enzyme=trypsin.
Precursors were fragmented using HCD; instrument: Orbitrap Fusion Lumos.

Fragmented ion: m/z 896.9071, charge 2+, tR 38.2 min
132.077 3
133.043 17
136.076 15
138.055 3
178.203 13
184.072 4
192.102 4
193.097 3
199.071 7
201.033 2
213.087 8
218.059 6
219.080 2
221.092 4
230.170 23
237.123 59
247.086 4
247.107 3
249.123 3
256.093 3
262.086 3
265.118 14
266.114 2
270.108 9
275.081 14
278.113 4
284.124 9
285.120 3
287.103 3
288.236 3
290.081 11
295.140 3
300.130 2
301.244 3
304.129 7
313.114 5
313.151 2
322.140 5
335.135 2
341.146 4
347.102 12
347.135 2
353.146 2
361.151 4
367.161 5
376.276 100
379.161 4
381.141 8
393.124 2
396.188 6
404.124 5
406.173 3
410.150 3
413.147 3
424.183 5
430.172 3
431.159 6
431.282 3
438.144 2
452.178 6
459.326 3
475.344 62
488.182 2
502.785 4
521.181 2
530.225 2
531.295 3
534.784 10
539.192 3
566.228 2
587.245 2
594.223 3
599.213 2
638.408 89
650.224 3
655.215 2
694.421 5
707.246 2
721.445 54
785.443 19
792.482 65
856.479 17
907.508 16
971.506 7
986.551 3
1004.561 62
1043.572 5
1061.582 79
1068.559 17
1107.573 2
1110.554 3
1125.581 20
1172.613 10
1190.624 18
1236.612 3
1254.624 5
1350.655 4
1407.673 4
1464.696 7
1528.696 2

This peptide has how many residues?
The peptide is 14 residues long.

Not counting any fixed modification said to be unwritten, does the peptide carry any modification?
Yes, report carbamidomethylation on C5, oxidation on M11 and a TMT 6/10/11-plex tag on K14.

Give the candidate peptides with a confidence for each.
TYGGC(+57.02)EGPDAM(+15.99)YVK(+229.16)
Probability correct: 99%

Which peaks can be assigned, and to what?
133.043: imm. C(cam)
136.076: imm. Y
193.097: internal YG-CO
213.087: internal PD
218.059: internal GC(+57.02)
219.080: internal AM(+15.99)
221.092: internal YG
230.170: whole tag
237.123: a2
247.107: b2-H2O
262.086: internal C(+57.02)E-CO
265.118: b2
266.114: internal EGP-H2O
270.108: internal GPD
275.081: internal GGC(+57.02)
278.113: internal YGG
284.124: internal EGP
290.081: internal C(+57.02)E
304.129: b3-H2O
322.140: b3
341.146: internal GPDA
347.102: internal GC(+57.02)E
361.151: b4-H2O
376.276: y1
379.161: b4
404.124: internal GGC(+57.02)E
431.159: internal PDAM(+15.99)
438.144: internal YGGC(+57.02)
475.344: y2
502.785: y7-CH4SO^2
521.181: b5-H2O
534.784: y7^2
539.192: b5
594.223: internal PDAM(+15.99)Y
638.408: y3
650.224: b6-H2O
707.246: b7-H2O
721.445: y4-CH4SO
785.443: y4
792.482: y5-CH4SO
856.479: y5
907.508: y6-CH4SO
971.506: y6
1004.561: y7-CH4SO
1061.582: y8-CH4SO
1068.559: y7
1107.573: y8-H2O
1125.581: y8
1190.624: y9-CH4SO
1236.612: y9-H2O
1254.624: y9
1350.655: y10-CH4SO
1407.673: y11-CH4SO
1464.696: y12-CH4SO
1528.696: y12

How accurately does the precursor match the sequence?
That is an error of -0.8 ppm, since the calculated m/z is 896.9078.

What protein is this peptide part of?
Elongin-C (Eloc, P83940), residues 7 to 20.